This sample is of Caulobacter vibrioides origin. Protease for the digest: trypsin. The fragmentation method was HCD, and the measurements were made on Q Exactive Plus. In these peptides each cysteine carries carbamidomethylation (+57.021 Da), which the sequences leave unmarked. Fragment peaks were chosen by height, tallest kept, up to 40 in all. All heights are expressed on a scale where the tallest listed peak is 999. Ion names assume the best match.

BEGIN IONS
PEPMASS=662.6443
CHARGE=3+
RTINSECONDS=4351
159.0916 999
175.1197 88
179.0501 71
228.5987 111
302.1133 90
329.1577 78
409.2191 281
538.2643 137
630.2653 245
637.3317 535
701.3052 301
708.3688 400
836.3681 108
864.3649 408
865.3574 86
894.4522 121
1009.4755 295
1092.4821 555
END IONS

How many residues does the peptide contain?
16 residues in total.

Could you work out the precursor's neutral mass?
It comes to 1984.911 Da, via (m/z − 1.00728) × 3.

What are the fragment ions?
175.1197	y1 +R
409.2191	y3 +SF
538.2643	y4 +E
637.3317	y5 +V
708.3688	y6 +A
894.4522	y7 +W
1009.4755	y8 +D
329.1577	b3 +RGD
630.2653	b5 +WD
701.3052	b6 +A
864.3649	b7 +Y
1092.4821	b9 +LD
836.3681	a7
302.1133	internal-DW
159.0916	immonium W

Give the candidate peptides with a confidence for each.
* RGDWDAYLDWAVESFR [near certain]

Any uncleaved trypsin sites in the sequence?
Yes, 1: after R1.

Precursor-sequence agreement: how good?
A theoretical m/z of 662.6429 puts the error at +2.2 ppm.